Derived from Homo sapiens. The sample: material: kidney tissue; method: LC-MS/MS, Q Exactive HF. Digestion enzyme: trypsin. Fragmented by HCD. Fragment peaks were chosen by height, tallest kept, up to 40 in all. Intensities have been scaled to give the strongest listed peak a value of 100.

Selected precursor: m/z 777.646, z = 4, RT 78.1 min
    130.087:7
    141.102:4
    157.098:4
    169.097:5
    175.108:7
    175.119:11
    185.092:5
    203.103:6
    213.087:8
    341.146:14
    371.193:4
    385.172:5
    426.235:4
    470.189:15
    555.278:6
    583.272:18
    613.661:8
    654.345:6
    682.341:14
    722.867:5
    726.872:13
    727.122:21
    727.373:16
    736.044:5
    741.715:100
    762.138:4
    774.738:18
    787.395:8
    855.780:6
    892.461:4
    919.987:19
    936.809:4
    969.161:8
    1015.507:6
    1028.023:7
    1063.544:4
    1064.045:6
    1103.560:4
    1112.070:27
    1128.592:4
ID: TTPDQELVPASEPVWERPWSVEEIRR selected as M+1
Confidence: 0.90
Other contenders: n/a
Molecular formula: C138H212N38O44
Share of listed intensity explained: 82%
Bonds covered: 7 of 25
Source protein: WASH complex subunit 2C (WASHC2C, Q9Y4E1)
Position in protein: 5-30
Organism: Homo sapiens
Precursor neutral mass: 3106.555 Da (M+1 peak)
Identified fragments:
175.119  y1
919.987  y14^2+
613.661  y14^3+
1028.023  y16^2+
1063.544  y17^2+
1112.070  y18^2+
741.715  y18^3+
774.738  y19^3+
726.872  y24^4+
203.103  b2
1103.560  y18-NH3^2+
185.092  b2-H2O
175.108  a2
141.102  internal PA-CO
169.097  internal PA
213.087  internal PD
341.146  internal PDQ
371.193  internal QEL
385.172  internal PASE
470.189  internal PDQE
583.272  internal PDQEL
682.341  internal PDQELV
727.122  y24^4+ 13C
727.373  y24^4+ 13C2
1064.045  y17^2+ 13C